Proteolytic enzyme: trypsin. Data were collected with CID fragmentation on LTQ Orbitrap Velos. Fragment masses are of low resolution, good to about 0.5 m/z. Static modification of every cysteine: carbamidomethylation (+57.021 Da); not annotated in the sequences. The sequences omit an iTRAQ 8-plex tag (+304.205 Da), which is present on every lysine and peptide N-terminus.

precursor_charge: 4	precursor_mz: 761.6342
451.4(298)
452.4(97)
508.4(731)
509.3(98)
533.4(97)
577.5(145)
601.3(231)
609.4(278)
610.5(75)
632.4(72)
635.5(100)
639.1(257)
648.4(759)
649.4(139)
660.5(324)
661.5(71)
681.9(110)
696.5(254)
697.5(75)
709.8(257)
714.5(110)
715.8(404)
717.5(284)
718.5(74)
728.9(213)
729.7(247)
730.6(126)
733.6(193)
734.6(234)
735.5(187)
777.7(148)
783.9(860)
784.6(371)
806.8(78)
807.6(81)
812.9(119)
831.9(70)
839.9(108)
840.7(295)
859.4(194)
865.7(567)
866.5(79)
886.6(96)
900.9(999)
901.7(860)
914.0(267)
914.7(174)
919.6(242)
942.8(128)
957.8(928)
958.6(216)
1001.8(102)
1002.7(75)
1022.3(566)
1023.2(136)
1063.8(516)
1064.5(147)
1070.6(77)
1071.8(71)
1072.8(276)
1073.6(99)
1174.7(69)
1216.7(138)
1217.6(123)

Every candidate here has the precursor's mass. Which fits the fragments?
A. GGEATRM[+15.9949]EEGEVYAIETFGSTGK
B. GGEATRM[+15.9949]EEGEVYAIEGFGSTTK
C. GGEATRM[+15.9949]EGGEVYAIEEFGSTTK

Choice A, GGEATRM[+15.9949]EEGEVYAIETFGSTGK.

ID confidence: very strong
Fragment assignments: 451.4 (y1), 452.4 (y1 13C), 508.4 (y2), 509.3 (y2 13C), 609.4 (y3), 610.5 (y3 13C), 696.5 (y4), 697.5 (y4 13C), 734.6 (b11²⁺), 783.9 (b12²⁺), 865.7 (b13²⁺), 900.9 (b14²⁺), 957.8 (b15²⁺), 1022.3 (b16²⁺), 1063.8 (b17-H2O²⁺), 1072.8 (b17²⁺), 1174.7 (b19²⁺)